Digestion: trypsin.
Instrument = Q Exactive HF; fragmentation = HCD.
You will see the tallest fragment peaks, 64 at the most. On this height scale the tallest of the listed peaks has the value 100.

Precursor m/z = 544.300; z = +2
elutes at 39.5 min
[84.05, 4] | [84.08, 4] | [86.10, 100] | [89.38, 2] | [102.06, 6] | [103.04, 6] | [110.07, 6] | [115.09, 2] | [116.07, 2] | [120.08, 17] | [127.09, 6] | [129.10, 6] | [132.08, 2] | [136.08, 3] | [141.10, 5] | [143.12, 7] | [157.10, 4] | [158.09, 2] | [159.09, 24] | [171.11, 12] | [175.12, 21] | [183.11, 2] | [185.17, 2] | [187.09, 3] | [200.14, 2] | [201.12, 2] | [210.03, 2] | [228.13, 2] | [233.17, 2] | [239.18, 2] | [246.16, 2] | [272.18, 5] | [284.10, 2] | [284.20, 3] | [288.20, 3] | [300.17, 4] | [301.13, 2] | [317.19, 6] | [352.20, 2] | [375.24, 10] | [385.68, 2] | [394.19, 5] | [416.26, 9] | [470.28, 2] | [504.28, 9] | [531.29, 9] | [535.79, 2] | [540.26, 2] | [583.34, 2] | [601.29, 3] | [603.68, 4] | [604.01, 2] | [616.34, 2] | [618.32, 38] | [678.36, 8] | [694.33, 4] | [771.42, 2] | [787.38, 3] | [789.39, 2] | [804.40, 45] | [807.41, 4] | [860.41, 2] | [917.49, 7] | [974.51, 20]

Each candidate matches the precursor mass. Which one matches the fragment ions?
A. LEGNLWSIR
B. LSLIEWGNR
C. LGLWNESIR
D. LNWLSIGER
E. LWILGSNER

C; LGLWNESIR. Matching the b and y ions to the spectrum gives 4 for A, 3 for B, 11 for C, 3 for D and 3 for E.

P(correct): 99%
Marked peaks:
ion	m/z
y(1)	175.12
y(2)	288.20
y(3)	375.24
y(4)	504.28
y(5)	618.32
y(6)	804.40
y(7)	917.49
y(8)	974.51
b(2)	171.11
b(3)	284.20
b(4)	470.28
y(1)-NH3	158.09
y(5)-NH3	601.29
y(6)-NH3	787.38
y(6)-NH3^2	394.19
a(2)	143.12
precursor-NH3^2	535.79
int(SI-H2O)	183.11
int(SI)	201.12
int(LW-CO)	272.18
int(LW)	300.17
int(WN)	301.13
immonium E-H2O	84.05
immonium L/I	86.10
immonium E	102.06
immonium W	159.09